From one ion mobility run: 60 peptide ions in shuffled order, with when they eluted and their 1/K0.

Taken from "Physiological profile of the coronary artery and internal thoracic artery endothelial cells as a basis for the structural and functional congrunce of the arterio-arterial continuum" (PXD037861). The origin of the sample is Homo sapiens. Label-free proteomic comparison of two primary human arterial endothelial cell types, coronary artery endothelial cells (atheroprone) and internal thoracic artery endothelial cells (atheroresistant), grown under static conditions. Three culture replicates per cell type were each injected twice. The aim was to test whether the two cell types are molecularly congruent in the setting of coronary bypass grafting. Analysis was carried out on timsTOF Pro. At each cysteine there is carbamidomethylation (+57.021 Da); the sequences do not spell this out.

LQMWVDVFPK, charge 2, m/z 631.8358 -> 1/K0 0.941, RT 36.1 min
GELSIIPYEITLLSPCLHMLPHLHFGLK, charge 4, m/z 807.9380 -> 1/K0 1.053, RT 46.6 min
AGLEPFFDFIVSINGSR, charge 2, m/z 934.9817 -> 1/K0 1.162, RT 47.0 min
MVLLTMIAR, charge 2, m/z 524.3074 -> 1/K0 0.881, RT 33.3 min
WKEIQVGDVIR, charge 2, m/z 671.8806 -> 1/K0 0.993, RT 24.1 min
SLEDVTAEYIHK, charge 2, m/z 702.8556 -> 1/K0 1.032, RT 23.4 min
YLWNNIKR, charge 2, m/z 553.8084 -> 1/K0 0.908, RT 19.6 min
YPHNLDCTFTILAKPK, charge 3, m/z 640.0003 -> 1/K0 0.934, RT 25.6 min
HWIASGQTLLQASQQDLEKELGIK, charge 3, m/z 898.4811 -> 1/K0 1.126, RT 38.5 min
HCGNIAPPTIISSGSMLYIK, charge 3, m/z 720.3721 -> 1/K0 1.055, RT 31.7 min
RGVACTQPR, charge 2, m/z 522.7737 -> 1/K0 0.868, RT 6.4 min
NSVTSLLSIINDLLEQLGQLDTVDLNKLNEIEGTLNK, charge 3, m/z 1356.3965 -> 1/K0 1.269, RT 48.1 min
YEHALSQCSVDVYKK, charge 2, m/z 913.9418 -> 1/K0 1.158, RT 13.5 min
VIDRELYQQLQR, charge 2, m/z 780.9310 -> 1/K0 1.063, RT 20.1 min
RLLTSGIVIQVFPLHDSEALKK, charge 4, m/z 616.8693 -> 1/K0 0.904, RT 31.4 min
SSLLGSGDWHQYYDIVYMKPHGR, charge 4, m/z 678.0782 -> 1/K0 0.940, RT 32.1 min
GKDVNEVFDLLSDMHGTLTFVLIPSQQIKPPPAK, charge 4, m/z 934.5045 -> 1/K0 1.154, RT 46.5 min
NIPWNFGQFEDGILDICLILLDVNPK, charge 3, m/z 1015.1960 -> 1/K0 1.204, RT 47.6 min
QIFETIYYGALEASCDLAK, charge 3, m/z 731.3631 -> 1/K0 0.999, RT 43.9 min
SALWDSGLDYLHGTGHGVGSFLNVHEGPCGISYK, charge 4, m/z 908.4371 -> 1/K0 1.055, RT 35.6 min
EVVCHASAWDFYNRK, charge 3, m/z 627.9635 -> 1/K0 0.905, RT 20.1 min
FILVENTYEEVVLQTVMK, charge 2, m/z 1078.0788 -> 1/K0 1.235, RT 45.5 min
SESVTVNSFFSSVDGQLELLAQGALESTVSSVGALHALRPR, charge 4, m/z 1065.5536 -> 1/K0 1.174, RT 47.2 min
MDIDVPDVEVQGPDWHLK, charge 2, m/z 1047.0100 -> 1/K0 1.204, RT 33.2 min
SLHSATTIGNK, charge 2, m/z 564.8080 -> 1/K0 0.895, RT 7.9 min
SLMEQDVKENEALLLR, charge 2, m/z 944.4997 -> 1/K0 1.200, RT 28.3 min
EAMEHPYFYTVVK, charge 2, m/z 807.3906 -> 1/K0 1.105, RT 23.5 min
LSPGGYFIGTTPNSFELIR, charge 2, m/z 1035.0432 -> 1/K0 1.214, RT 37.8 min
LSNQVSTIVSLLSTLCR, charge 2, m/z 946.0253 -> 1/K0 1.178, RT 47.0 min
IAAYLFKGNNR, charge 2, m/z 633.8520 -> 1/K0 0.979, RT 17.0 min
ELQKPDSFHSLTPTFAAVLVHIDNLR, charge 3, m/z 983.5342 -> 1/K0 1.225, RT 39.8 min
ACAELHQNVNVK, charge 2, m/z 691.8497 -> 1/K0 1.010, RT 9.9 min
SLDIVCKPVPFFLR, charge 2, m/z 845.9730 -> 1/K0 1.123, RT 34.9 min
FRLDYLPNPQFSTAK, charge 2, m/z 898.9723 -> 1/K0 1.130, RT 29.7 min
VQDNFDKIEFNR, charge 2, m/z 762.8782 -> 1/K0 1.048, RT 20.3 min
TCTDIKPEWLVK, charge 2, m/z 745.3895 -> 1/K0 1.068, RT 23.2 min
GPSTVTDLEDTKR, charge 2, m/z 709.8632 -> 1/K0 1.016, RT 12.8 min
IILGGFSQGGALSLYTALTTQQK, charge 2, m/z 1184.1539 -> 1/K0 1.271, RT 43.0 min
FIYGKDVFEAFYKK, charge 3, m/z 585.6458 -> 1/K0 0.888, RT 30.2 min
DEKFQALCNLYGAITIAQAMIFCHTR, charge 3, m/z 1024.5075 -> 1/K0 1.233, RT 47.2 min
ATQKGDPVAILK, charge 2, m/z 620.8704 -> 1/K0 0.980, RT 15.1 min
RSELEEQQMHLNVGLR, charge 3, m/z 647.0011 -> 1/K0 0.924, RT 20.6 min
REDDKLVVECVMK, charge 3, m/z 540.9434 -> 1/K0 0.865, RT 18.2 min
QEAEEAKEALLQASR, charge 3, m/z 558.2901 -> 1/K0 0.870, RT 18.1 min
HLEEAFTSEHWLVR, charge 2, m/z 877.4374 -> 1/K0 1.190, RT 25.4 min
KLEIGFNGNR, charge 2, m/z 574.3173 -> 1/K0 0.921, RT 15.9 min
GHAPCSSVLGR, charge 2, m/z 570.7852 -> 1/K0 0.929, RT 9.7 min
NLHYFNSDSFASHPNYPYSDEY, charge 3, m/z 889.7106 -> 1/K0 0.980, RT 27.7 min
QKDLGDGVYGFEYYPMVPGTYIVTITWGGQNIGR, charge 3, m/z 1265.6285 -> 1/K0 1.179, RT 45.6 min
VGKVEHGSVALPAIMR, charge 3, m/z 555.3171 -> 1/K0 0.897, RT 20.7 min
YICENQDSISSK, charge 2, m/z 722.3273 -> 1/K0 1.006, RT 11.2 min
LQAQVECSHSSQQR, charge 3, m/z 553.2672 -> 1/K0 0.855, RT 7.8 min
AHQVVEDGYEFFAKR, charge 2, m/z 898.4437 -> 1/K0 1.172, RT 22.7 min
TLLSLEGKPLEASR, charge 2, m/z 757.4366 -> 1/K0 1.063, RT 22.9 min
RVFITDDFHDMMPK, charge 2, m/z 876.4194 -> 1/K0 1.145, RT 27.3 min
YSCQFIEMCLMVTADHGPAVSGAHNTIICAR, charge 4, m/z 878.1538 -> 1/K0 1.103, RT 34.9 min
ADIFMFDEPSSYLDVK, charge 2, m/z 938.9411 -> 1/K0 1.167, RT 38.6 min
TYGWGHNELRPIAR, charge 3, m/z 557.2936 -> 1/K0 0.868, RT 18.1 min
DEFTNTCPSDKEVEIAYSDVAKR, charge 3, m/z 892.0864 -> 1/K0 1.093, RT 25.7 min
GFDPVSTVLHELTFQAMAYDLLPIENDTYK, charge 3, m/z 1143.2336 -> 1/K0 1.103, RT 47.3 min